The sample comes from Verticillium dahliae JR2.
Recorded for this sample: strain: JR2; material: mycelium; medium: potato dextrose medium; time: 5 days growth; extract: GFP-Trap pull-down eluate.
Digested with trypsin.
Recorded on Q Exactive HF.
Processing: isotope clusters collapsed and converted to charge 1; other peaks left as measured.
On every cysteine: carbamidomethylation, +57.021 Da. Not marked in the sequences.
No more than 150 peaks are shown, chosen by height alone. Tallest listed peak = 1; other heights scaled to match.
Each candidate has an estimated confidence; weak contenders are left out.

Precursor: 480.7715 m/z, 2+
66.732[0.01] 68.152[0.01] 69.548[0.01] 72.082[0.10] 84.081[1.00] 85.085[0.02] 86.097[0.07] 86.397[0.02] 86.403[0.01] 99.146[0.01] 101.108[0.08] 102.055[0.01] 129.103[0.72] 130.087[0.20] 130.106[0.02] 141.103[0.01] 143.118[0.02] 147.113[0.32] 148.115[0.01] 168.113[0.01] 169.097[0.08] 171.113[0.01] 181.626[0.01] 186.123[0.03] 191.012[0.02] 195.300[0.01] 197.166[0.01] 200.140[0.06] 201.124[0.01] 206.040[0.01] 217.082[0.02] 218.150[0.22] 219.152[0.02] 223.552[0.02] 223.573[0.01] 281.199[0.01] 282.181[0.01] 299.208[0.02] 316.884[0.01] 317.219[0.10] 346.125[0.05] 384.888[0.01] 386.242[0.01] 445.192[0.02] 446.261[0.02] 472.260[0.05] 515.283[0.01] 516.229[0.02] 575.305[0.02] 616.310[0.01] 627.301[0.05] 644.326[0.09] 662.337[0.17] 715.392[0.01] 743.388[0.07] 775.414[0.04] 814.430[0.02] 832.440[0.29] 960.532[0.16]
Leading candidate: KGISEEVAK
P(correct): 0.99
Modified residues: none
Monoisotopic mass: 959.5288 Da
Mass error: -0.3 ppm
Intensity explained: 95%
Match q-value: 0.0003
Observed mass: 959.528 Da
Residues whose order the peaks leave open: none
Peak identities: imm. K-NH3 = 84.081 | y1-H2O = 129.103 | y1 = 147.113 | y8 = 832.440 | y2 = 218.150 | y1-NH3 = 130.087 | y6 = 662.337 | precursor = 960.532 | imm. V = 72.082 | y3 = 317.219 | b6 = 644.326 | a1 = 101.108 | b2-NH3 = 169.097 | imm. L/I = 86.097 | b7 = 743.388 | y2-H2O = 200.140 | int. SEE = 346.125 | b6-NH3 = 627.301 | precursor-NH3++ = 472.260 | y7 = 775.414 | b2 = 186.123 | b3 = 299.208 | imm. K-NH3 isotope = 85.085 | int. SE = 217.082 | y5 = 575.305 | b8 = 814.430 | y1-H2O isotope = 130.106 | int. SEEV = 445.192 | y4 = 446.261 | y2 isotope = 219.152 | int. GI-CO = 143.118 | y2-NH3 = 201.124 | b2-H2O = 168.113 | int. GI = 171.113 | imm. E = 102.055 | y1 isotope = 148.115 | b3-NH3 = 282.181 | b5 = 515.283 | b3-H2O = 281.199 | b4 = 386.242